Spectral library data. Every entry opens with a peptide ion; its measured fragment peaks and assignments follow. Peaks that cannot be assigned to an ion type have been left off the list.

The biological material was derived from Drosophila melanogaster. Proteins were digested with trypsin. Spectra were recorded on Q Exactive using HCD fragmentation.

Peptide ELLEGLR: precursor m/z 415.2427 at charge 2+
102.055, Intensität 304 <a_1>
158.092, Intensität 167 <y_1-NH3>
175.119, Intensität 999 <y_1>
215.139, Intensität 438 <a_2>
243.133, Intensität 175 <b_2>
271.176, Intensität 193 <y_2-NH3>
288.202, Intensität 478 <y_2>
300.156, Intensität 166 <LEG internal>
345.225, Intensität 233 <y_3>
456.256, Intensität 583 <y_4-H2O>
474.266, Intensität 506 <y_4>
569.341, Intensität 474 <y_5-H2O>
587.350, Intensität 473 <y_5>
Confidence: 0.85

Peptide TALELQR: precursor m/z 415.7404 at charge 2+
101.071, Intensität 246 <Imm-Q>
102.055, Intensität 109 <Imm-E>
145.097, Intensität 999 <a_2>
155.081, Intensität 115 <b_2-H2O>
173.092, Intensität 466 <b_2>
175.119, Intensität 528 <y_1>
215.139, Intensität 154 <LE-CO internal>
243.133, Intensität 109 <LE internal>
286.150, Intensität 91 <y_2-NH3>
303.178, Intensität 79 <y_2>
527.294, Intensität 80 <y_4-H2O>
545.304, Intensität 602 <y_4>
658.387, Intensität 815 <y_5>
729.425, Intensität 151 <y_6>
Confidence: 0.99